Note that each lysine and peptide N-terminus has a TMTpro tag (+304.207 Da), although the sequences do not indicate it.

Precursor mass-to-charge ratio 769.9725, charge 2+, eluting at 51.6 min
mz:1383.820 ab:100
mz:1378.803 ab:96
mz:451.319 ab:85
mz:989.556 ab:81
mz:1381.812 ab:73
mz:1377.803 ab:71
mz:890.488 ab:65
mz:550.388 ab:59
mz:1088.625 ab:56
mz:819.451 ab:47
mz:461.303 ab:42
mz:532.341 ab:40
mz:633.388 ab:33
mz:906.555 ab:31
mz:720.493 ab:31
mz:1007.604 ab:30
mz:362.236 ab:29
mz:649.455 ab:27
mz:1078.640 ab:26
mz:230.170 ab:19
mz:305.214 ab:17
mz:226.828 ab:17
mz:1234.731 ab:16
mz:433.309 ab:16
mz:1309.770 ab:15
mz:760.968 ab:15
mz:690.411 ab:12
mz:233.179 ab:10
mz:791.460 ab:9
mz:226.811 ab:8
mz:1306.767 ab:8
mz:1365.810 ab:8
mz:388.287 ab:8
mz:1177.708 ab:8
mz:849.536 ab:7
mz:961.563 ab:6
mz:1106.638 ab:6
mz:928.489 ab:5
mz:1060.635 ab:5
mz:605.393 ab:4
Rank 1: GVATGEAVVK, 0.99
Mods: only the fixed ones
Elemental formula: C56[13C]14H121N13[15N]4O20
Theoretical neutral mass: 1537.9325 Da
Error: -1.3 ppm
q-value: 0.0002
Protein: YCE I like family protein (Bd2001, Q6MLK7)
Annotation: whole tag (305.214), b1+ (362.236), a2+ (433.309), y1+ (451.319), b2+ (461.303), b3+ (532.341), y2+ (550.388), a4+ (605.393), b4+ (633.388), y3+ (649.455), b5+ (690.411), y4+ (720.493), p-H2O++ (760.968), a6+ (791.460), b6+ (819.451), y5+ (849.536), b7+ (890.488), y6+ (906.555), a8+ (961.563), b8+ (989.556), y7+ (1007.604), y8-H2O+ (1060.635), y8+ (1078.640), b9+ (1088.625), y9+ (1177.708)

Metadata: The sample is from Bdellovibrio bacteriovorus HD100. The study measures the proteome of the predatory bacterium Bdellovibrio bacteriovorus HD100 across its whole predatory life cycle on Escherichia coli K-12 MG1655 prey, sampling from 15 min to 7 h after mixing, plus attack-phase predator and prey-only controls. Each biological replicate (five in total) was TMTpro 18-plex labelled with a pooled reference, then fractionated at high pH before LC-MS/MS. Conditions of this sample: strain: HD100 and K-12 MG1655; material: cell pellet; genotype: wild type; medium: Ca/HEPES buffer. enzyme=trypsin. Instrument for these spectra: Orbitrap Fusion Lumos.